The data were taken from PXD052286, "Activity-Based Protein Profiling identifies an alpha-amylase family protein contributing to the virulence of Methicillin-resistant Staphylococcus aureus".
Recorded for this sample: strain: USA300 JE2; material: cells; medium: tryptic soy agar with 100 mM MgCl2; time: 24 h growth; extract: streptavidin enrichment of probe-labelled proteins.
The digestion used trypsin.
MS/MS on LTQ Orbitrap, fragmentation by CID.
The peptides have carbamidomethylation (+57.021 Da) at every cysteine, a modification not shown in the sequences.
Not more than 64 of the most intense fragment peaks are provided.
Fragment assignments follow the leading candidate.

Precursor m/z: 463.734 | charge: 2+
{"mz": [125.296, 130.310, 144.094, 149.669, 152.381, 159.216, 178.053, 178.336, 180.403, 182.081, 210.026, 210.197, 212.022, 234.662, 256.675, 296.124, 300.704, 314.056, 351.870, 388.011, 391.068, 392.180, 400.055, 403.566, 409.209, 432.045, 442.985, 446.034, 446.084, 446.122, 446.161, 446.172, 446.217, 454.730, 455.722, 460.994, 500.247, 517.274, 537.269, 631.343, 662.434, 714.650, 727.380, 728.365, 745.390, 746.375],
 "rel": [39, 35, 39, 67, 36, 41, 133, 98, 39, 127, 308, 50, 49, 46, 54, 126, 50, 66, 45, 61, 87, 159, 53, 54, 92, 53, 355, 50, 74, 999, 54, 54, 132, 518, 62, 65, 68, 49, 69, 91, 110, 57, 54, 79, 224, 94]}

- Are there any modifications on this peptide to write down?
  None to report.

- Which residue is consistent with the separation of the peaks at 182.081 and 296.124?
  The separation is 114.043, consistent with asparagine (N) at residue mass 114.043.

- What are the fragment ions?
  182.081 y1
296.124 y2
409.209 y3
537.269 y4
631.343 b5
745.390 b6
392.180 y3-NH3
500.247 b4-H2O
727.380 b6-H2O
728.365 b6-NH3
454.730 precursor-H2O++

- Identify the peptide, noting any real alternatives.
  EFIQLNY
Reliability: probable

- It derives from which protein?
  Formate acetyltransferase (pflB, Q99WZ7), residues 28 to 34.

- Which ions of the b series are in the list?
  b5 and b6.

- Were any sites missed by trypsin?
  None present.